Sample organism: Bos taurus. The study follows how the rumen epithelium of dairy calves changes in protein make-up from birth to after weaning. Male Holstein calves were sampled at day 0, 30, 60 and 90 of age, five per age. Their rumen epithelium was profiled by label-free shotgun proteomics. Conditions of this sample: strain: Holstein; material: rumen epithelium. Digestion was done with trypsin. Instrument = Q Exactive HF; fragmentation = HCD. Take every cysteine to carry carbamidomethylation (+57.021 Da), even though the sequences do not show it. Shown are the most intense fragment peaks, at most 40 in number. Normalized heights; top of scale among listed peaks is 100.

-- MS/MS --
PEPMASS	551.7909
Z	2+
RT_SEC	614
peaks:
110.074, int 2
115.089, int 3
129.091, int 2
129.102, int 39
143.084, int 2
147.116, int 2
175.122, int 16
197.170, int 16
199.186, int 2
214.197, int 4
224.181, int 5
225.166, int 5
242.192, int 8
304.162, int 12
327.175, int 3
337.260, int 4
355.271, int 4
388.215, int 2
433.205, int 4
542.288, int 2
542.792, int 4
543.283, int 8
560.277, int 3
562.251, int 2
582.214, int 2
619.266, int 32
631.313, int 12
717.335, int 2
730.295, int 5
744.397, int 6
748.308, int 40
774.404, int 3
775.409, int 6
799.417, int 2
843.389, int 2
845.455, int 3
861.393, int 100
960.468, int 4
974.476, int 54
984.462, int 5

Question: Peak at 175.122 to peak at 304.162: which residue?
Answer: A difference of 129.040 is observed; it matches glutamate (E), residue mass 129.043.

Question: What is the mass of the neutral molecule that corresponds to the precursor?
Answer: Using (m/z − 1.00728) × 2, the mass is 1101.567 Da.

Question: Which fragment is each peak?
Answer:
175.122  y1
304.162  y2
433.205  y3
562.251  y4
619.266  y5
748.308  y6
861.393  y7
974.476  y8
355.271  b3
799.417  b7
730.295  y6-H2O
843.389  y7-H2O
337.260  b3-H2O
327.175  b6-NH3^2
542.792  precursor-H2O^2
543.283  precursor-NH3^2

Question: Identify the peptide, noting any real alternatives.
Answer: KLLEGEEER
Estimated confidence: confident